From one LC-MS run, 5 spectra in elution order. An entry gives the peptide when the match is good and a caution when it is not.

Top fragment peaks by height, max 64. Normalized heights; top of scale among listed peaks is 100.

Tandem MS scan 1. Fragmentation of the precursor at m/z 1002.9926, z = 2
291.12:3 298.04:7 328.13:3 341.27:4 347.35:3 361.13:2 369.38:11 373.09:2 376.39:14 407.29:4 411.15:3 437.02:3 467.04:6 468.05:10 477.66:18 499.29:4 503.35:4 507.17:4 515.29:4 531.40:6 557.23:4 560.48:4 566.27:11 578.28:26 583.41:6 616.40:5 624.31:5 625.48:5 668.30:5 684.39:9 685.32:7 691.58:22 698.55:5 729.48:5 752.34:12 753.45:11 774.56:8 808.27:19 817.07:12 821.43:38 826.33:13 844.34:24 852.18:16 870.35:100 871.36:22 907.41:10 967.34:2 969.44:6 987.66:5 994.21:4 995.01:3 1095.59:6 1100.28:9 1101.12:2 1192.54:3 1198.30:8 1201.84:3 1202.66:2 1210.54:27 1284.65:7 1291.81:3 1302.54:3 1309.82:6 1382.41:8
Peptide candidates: no reliable match

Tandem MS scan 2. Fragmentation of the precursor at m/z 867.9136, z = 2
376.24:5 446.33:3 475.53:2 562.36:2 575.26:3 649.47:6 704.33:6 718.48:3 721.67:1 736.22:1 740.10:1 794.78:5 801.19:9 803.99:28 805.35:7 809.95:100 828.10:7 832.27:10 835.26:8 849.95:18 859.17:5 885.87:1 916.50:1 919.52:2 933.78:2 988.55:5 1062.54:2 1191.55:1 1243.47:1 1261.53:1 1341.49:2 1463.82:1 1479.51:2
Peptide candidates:
- [TMT6plex]-SEEEQSS[Phospho]SSVK[TMT6plex] - 0.75
- [TMT6plex]-SEEEQS[Phospho]SSSVK[TMT6plex] - 0.20
Assignments (top candidate): y1+ (376.24), b2+ (446.33), y3+ (562.36), b3+ (575.26), y4+ (649.47), b4+ (704.33), y5-H3PO4+ (718.48), y6-H3PO4+ (805.35), b5+ (832.27), precursor-H2O++ (859.17), b6+ (919.52), b7-H3PO4+ (988.55), y8-H3PO4+ (1062.54), y9-H3PO4+ (1191.55), b10-H3PO4+ (1261.53), b10-H2O+ (1341.49)

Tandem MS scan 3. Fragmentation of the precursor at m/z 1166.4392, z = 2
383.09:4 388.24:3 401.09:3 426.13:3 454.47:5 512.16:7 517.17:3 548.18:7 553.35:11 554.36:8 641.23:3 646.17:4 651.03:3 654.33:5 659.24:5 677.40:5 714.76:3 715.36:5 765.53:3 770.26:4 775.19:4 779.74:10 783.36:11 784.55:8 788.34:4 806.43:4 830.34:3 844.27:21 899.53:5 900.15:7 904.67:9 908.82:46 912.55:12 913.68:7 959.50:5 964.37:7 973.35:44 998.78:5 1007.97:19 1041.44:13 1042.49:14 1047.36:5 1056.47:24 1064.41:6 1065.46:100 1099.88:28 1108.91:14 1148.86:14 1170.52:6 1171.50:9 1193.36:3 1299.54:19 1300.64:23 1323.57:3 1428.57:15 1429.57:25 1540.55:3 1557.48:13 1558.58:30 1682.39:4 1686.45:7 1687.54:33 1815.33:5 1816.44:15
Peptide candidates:
- [TMT6plex]-SHVTEEEEEEEEEESDS[Phospho] - 0.95
Precursor mass error: +0.0 ppm
Matched intensity: 35%
Assignments: a2+ (426.13), y4+ (517.17), y5-H3PO4+ (548.18), b3+ (553.35), y5+ (646.17), b4+ (654.33), b10++ (714.76), y6+ (775.19), b5+ (783.36), b12++ (844.27), b13++ (908.82), b6+ (912.55), b6+ isotope (913.68), y16-H3PO4++ (959.50), b14++ (973.35), b7+ (1041.44), y9-H3PO4+ (1064.41), b8+ (1170.52), y10-H3PO4+ (1193.36), b9+ (1299.54), b10+ (1428.57), b11-NH3+ (1540.55), b11+ (1557.48)

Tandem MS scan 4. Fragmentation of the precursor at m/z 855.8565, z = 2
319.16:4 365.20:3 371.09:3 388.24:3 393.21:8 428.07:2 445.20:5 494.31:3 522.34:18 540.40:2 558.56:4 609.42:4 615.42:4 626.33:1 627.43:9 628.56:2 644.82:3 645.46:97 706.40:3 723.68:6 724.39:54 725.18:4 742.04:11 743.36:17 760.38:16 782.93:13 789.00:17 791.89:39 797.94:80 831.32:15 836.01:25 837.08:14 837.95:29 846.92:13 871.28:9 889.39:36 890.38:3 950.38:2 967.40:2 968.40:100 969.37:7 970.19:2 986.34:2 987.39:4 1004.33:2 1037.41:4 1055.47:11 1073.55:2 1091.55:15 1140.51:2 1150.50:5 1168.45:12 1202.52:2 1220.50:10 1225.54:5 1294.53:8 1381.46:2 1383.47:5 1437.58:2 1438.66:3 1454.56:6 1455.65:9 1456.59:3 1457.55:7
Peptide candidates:
- [TMT6plex]-YESDEDSLGS[Phospho]SGR - 0.90
- [TMT6plex]-YESDEDSLGSS[Phospho]GR - 0.05
Precursor mass error: +0.0 ppm
Matched intensity: 57%
Assignments (top candidate): y3+ (319.16), a1+ (365.20), y4-H3PO4+ (388.24), b1+ (393.21), y5-H3PO4+ (445.20), b2+ (522.34), b3+ (609.42), y7-H3PO4+ (645.46), b4-H2O+ (706.40), b4+ (724.39), y7+ (743.36), y8-H3PO4+ (760.38), precursor-H2O++ (846.92), y9-H3PO4+ (889.39), y9-H3PO4+ isotope (890.38), b6-H2O+ (950.38), b6+ (968.40), y9+ (987.39), y10-H3PO4+ (1004.33), b7-H2O+ (1037.41), b7+ (1055.47), y11-H3PO4+ (1091.55), b8-H2O+ (1150.50), b8+ (1168.45), y12-H3PO4+ (1220.50), b9+ (1225.54), b10-H3PO4+ (1294.53), b12-H3PO4+ (1438.66)

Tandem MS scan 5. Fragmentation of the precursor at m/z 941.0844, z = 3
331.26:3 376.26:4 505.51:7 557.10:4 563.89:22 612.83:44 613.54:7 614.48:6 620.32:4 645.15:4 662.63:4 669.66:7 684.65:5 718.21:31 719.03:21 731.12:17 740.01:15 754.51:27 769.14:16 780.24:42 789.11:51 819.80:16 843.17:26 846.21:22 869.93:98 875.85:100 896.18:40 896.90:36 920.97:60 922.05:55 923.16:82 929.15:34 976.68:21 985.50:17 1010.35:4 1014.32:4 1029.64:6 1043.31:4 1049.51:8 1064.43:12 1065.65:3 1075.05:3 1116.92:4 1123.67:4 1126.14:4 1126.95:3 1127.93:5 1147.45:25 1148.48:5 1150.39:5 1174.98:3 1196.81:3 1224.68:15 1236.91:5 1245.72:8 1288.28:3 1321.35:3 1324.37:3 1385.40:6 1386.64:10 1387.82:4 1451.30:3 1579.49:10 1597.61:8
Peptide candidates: unknown

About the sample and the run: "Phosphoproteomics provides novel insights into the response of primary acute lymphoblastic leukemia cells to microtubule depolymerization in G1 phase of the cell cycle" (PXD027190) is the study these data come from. Species sampled: Homo sapiens. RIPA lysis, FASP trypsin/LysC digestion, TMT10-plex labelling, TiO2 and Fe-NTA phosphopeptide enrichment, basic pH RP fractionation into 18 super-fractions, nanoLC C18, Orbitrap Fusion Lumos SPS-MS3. Experimental condition: strain: ALL-5 primary acute lymphoblastic leukemia cells; material: cells (G1 phase, elutriated); health: acute lymphoblastic leukemia; medium: Iscove's Modified Dulbecco's Medium with supplements; extract: phosphopeptide enriched (TiO2 and Fe-NTA). Peptides were generated by digestion with trypsin. Note that the instrument was Orbitrap Fusion Lumos. Fragment tolerance: 0.5 m/z.